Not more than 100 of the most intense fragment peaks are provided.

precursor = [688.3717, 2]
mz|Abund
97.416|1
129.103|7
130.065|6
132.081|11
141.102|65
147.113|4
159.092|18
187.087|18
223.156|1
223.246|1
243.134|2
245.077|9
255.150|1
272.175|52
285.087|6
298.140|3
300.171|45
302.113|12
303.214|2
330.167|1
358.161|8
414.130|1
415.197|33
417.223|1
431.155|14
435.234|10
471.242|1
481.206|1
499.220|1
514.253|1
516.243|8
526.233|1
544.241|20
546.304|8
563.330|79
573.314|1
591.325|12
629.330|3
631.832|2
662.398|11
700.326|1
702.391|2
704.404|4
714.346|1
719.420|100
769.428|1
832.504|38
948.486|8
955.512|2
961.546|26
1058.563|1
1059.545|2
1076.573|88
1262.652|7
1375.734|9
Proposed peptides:
* LWDEIGVPYRK 99%
Modified residues: none; Formula: C65H98N16O17; Calculated monoisotopic mass: 1374.7296 Da
Peak annotations: {"y1-H2O": 129.10, "y1": 147.11, "imm(W)": 159.09, "internal-EI": 243.13, "internal-DE": 245.08, "a2": 272.18, "b2": 300.17, "internal-WD": 302.11, "y2": 303.21, "internal-DEI": 358.16, "b3": 415.20, "internal-PYR": 417.22, "internal-WDE": 431.16, "a4": 516.24, "b4-H2O": 526.23, "b4": 544.24, "y4-NH3": 546.30, "y4": 563.33, "y10^2": 631.83, "y5": 662.40, "y6-NH3": 702.39, "b6": 714.35, "y6": 719.42, "y7": 832.50, "y8": 961.55, "y9-H2O": 1058.56, "y9-NH3": 1059.55, "y9": 1076.57, "y10": 1262.65, "prec": 1375.73}

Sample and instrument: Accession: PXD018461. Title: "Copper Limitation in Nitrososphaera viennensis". The sample analysed here came from Nitrososphaera viennensis EN76. Biomass filtered, bead-beating lysis, TRIzol protein extraction, methanol/acetone wash, in-solution Lys-C/trypsin digestion, desalting; 0.5 µg peptides on EASY-Spray C18, label-free DDA HCD on Q Exactive Plus. Recorded for this sample: strain: EN76; material: cells; treatment: copper limitation (TETA chelator); time: 13 days; extract: TRIzol protein extract. Enzyme used for proteolysis: trypsin. The data come from Q Exactive Plus. Multiply charged fragments may be listed at their singly charged m/z, since the data were charge-deconvoluted.